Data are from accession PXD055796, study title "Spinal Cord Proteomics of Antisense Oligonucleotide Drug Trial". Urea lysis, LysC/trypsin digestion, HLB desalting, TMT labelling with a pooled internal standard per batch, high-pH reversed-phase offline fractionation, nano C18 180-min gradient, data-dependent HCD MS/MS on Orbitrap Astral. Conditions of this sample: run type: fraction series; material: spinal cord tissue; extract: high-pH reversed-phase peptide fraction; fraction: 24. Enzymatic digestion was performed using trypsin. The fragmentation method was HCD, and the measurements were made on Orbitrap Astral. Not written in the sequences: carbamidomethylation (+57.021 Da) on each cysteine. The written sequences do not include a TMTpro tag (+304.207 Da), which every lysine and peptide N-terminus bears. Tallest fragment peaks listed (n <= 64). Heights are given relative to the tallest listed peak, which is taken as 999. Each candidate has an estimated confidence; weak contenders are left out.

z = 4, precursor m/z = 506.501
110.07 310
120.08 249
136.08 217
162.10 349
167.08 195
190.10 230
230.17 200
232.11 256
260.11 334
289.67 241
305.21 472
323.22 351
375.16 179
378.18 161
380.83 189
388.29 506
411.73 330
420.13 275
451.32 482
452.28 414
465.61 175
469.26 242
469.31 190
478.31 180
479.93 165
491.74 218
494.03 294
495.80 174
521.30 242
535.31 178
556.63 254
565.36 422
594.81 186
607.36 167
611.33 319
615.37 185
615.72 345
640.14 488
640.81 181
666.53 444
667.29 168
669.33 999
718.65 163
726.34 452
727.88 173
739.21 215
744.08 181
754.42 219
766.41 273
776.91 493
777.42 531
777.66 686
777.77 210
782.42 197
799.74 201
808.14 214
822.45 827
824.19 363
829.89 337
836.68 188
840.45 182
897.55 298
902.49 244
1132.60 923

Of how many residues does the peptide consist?
Residues: 11.

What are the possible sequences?
FCGLCVCPCNK
Confidence in the match: near certain, 99%

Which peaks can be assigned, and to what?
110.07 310 ?
120.08 249 imm. F
136.08 217 ?
162.10 349 ?
167.08 195 ?
190.10 230 ?
230.17 200 ?
232.11 256 ?
260.11 334 ?
289.67 241 ?
305.21 472 tag ion
323.22 351 ?
375.16 179 ?
378.18 161 ?
380.83 189 ?
388.29 506 ?
411.73 330 y4^2
420.13 275 int. CVC
451.32 482 y1
452.28 414 b1
465.61 175 ?
469.26 242 ?
469.31 190 ?
478.31 180 ?
479.93 165 ?
491.74 218 y5^2
494.03 294 ?
495.80 174 ?
521.30 242 ?
535.31 178 ?
556.63 254 ?
565.36 422 y2
594.81 186 ?
607.36 167 ?
611.33 319 ?
615.37 185 ?
615.72 345 ?
640.14 488 ?
640.81 181 ?
666.53 444 ?
667.29 168 ?
669.33 999 b3
718.65 163 ?
726.34 452 ?
727.88 173 ?
739.21 215 ?
744.08 181 ?
754.42 219 a4
766.41 273 ?
776.91 493 ?
777.42 531 ?
777.66 686 ?
777.77 210 ?
782.42 197 b4
799.74 201 ?
808.14 214 ?
822.45 827 y4
824.19 363 ?
829.89 337 ?
836.68 188 ?
840.45 182 ?
897.55 298 ?
902.49 244 ?
1132.60 923 ?

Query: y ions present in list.
y1, y2, y4 and y5.

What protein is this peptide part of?
Synaptosomal-associated protein 25 (SNAP25, P60880), residues 84 to 94.